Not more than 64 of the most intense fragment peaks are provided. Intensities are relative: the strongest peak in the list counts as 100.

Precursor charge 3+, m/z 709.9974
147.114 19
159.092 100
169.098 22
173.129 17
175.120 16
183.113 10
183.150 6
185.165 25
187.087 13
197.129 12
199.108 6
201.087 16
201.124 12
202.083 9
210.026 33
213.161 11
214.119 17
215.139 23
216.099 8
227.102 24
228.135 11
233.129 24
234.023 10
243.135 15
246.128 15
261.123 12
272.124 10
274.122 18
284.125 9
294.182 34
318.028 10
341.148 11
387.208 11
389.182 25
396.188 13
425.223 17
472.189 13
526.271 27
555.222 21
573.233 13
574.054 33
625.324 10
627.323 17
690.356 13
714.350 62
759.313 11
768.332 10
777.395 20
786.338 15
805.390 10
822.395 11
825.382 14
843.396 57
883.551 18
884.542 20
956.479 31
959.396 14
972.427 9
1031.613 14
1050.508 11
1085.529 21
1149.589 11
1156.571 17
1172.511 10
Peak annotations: 147.114 = y1 +K; 294.182 = y2 +F; 425.223 = y3 +M; 526.271 = y4 +T; 627.323 = y5 +T; 714.350 = y6 +S; 843.396 = y7 +E; 956.479 = y8 +L; 1085.529 = y9 +E; 1156.571 = y10 +A; 214.119 = b3 +AAA; 786.338 = b9; 972.427 = b10 +W; 1172.511 = b12 +AE; 825.382 = y7-H2O; 768.332 = b9-H2O; 169.098 = int AP; 199.108 = int PE-CO; 201.087 = int AE; 215.139 = int EL-CO; 227.102 = int PE; 243.135 = int EL; 284.125 = int PEG; 341.148 = int PEGG; 472.189 = int PEGGM; 573.233 = int PEGGMT; 159.092 = imm(W)
Candidate: AAAPEGGMTWAELESTTMFK - very strong
Mods: none; Elemental formula: C93H142N22O31S2; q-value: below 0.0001; From protein: Peroxiredoxin family protein/glutaredoxin,putative (BN1205_033835, A0A125YPC3); Residues: 130-149; Precursor neutral mass: 2126.970 Da

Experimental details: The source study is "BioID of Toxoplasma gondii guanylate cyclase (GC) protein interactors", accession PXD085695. Sampled organism(s): Toxoplasma gondii RH. The sample: strain: RH; material: tachyzoites (purified from human foreskin fibroblasts); treatment: biotin 160 µM; time: 18 h; medium: D10 medium on human foreskin fibroblasts; extract: streptavidin pull-down of biotinylated proteins, on-bead trypsin digest. The proteins had been digested by trypsin. Spectrometer: Q Exactive.